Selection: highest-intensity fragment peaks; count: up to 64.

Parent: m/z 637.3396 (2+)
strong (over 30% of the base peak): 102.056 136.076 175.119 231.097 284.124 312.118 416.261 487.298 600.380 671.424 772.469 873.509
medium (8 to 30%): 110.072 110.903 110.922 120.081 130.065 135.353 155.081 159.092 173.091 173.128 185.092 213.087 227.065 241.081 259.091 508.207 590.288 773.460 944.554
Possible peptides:
  EEAATTALAGLAR (0.99)
Molecular formula: C53H92N16O20
Theoretical neutral mass: 1272.6674 Da
Error: -2.1 ppm
Explained intensity: 70%
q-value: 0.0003
Neutral mass: 1272.665 Da
Fragment matches: 102.056 = a1; 155.081 = internal AT-H2O; 173.091 = internal AT; 175.119 = y1; 231.097 = a2; 241.081 = b2-H2O; 259.091 = b2; 312.118 = b3-H2O; 416.261 = y4; 487.298 = y5; 600.380 = y6; 671.424 = y7; 772.469 = y8; 873.509 = y9; 944.554 = y10

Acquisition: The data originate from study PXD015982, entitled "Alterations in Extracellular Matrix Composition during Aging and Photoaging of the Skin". The biological source of the sample is Homo sapiens. Cryo-milled skin was extracted step-wise into a cellular fraction (NaCl/CHAPS), a soluble ECM fraction (chaotrope) and an insoluble ECM fraction (CNBr digest). Each fraction was digested by FASP with trypsin and analysed by nanoLC C18 120-min gradient on an LTQ Orbitrap Velos with top-20 CID. The sample: material: skin, inner arm (sun-protected). Digested with trypsin. The mass spectrometer used for acquisition was LTQ Orbitrap Velos.